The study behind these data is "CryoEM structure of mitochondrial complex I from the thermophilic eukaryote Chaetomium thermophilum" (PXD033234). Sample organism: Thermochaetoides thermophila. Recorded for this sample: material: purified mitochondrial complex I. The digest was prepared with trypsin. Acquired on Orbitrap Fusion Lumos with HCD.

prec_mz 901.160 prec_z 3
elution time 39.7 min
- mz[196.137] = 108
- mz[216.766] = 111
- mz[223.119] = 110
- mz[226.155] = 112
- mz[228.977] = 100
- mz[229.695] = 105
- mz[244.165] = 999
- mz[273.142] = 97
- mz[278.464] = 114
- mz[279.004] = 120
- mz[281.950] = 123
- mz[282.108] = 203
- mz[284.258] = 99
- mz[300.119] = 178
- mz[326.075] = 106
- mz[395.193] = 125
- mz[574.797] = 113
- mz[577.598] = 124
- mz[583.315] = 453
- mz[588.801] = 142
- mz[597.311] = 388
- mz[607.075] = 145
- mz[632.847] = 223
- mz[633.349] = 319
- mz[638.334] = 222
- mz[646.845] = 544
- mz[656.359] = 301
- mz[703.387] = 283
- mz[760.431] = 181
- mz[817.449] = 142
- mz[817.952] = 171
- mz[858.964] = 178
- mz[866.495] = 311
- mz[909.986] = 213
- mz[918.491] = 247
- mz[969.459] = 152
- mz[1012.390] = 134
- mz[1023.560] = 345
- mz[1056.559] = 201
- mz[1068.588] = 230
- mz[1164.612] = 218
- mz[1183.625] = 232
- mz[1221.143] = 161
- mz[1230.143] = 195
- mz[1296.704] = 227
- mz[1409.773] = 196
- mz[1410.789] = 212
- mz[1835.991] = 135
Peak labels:
ion	m/z
y2-H2O	226.155
y2	244.165
internal PDS-H2O	282.108
internal PDS	300.119
b10-NH3(2+)	588.801
b10(2+)	597.311
b11-NH3(2+)	638.334
b11(2+)	646.845
y6	656.359
b12(2+)	703.387
b14(2+)	817.449
b14(2+) 13C	817.952
b15-H2O(2+)	858.964
y8	866.495
b16-NH3(2+)	909.986
b16(2+)	918.491
b18(2+)	1023.560
b9	1056.559
y10	1068.588
b21-NH3(2+)	1164.612
y11	1183.625
b22-NH3(2+)	1221.143
y12	1296.704
y13	1409.773
y13 13C	1410.789
b16	1835.991
Match: (+42.01)-ATRKPAFNQHVLLDTTPLPDSIPK, probable
Modifications: acetylation on the N-terminus
Theoretical neutral mass: 2700.4599 Da
Intensity explained: 67%
Cleavages seen: 9 of 23
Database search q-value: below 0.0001
Protein: NADH-ubiquinone oxidoreductase (CTHT_0010950, G0S0R3)
Location: 2-25
Protein's organism: Chaetomium thermophilum
Residues the ladder does not order: A1-Q9, P17-L18, P19-I22, P23-K24